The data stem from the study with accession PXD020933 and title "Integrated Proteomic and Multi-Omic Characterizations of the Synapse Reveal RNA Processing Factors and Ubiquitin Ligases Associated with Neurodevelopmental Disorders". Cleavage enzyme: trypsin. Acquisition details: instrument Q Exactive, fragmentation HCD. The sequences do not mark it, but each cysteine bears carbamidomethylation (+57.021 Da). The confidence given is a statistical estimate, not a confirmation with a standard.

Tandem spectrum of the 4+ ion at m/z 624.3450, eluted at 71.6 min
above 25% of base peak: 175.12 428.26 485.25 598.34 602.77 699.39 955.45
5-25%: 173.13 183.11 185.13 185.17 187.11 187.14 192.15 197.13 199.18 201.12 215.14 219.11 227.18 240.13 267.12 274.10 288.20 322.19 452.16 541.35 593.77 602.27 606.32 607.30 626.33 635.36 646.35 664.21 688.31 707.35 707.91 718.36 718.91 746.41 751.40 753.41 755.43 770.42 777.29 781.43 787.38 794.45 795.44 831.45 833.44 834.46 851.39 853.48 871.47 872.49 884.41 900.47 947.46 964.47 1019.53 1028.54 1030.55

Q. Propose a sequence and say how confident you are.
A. SLKDEDVLQKLPVGTTATLYFR [99%]

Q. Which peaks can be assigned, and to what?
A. 175.12 = y1, 322.19 = y2, 485.25 = y3, 598.34 = y4, 699.39 = y5, 770.42 = y6, 871.47 = y7, 201.12 = b2, 688.31 = b6, 787.38 = b7, 900.47 = b8, 1028.54 = b9, 635.36 = b11^2, 753.41 = y6-17, 183.11 = b2-18, 173.13 = a2

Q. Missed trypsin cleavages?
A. Cleavage was missed after K3 and K10, for a total of 2.